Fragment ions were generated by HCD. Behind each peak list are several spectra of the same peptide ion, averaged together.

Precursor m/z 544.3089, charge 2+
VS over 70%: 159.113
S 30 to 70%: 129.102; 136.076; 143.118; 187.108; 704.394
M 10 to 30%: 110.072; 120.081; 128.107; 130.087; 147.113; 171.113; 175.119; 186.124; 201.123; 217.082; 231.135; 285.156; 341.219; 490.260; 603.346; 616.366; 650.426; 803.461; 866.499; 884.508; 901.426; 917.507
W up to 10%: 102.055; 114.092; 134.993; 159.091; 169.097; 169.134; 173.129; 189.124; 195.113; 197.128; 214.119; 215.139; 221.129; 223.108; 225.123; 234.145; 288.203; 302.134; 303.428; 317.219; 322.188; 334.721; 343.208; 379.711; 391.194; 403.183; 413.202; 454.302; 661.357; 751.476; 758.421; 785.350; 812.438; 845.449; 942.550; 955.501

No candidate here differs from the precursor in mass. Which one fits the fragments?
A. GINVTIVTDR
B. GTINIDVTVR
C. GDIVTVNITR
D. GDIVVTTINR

Answer: A

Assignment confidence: 0.99
Peaks accounted for: a2 at 143.118 | b2 at 171.113 | y1 at 175.119 | b3 at 285.156 | y3 at 391.194 | y4 at 490.260 | y5 at 603.346 | y6 at 704.394 | y7 at 803.461 | y8 at 917.507